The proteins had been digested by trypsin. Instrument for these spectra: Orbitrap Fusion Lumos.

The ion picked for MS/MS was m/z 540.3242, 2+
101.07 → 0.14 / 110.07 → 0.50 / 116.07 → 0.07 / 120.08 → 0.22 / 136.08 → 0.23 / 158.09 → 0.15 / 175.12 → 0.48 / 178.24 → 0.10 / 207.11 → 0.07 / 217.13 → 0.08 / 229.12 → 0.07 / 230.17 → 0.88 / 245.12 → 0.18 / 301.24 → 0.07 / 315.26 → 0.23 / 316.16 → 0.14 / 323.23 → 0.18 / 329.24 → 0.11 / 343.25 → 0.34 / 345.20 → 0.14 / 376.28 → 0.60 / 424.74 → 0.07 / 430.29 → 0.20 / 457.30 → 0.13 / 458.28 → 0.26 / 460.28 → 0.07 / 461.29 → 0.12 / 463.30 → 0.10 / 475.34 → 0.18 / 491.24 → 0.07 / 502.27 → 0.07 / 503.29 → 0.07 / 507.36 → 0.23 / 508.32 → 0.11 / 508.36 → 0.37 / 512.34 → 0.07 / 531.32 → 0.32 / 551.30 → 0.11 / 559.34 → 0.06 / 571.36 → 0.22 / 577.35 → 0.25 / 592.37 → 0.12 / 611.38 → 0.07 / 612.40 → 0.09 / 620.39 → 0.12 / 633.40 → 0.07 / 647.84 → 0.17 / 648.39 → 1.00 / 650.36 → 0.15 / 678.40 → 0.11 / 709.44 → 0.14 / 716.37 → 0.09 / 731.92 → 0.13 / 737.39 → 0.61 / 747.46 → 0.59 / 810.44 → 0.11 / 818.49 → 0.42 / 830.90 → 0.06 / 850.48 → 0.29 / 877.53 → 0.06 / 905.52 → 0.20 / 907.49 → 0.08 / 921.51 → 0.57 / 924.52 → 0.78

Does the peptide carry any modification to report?
Yes, list a TMT 6/10/11-plex tag on the N-terminus.

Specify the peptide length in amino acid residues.
It has 8 residues.

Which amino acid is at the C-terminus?
Arginine, R.

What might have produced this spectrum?
1) [TMT6plex]-LSFAVASR, 0.99

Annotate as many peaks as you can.
mz,ion
648.39,b(4)
230.17,whole tag
737.39,y(7)
747.46,b(5)
175.12,y(1)
818.49,b(6)
343.25,b(1)
531.32,precursor-H2O++
577.35,b(3)
315.26,a(1)
120.08,Imm-F
905.52,b(7)
430.29,b(2)
245.12,y(2)-NH3
158.09,y(1)-NH3
650.36,y(6)
316.16,y(3)-NH3
620.39,a(4)
503.29,y(5)
877.53,a(7)
559.34,b(3)-H2O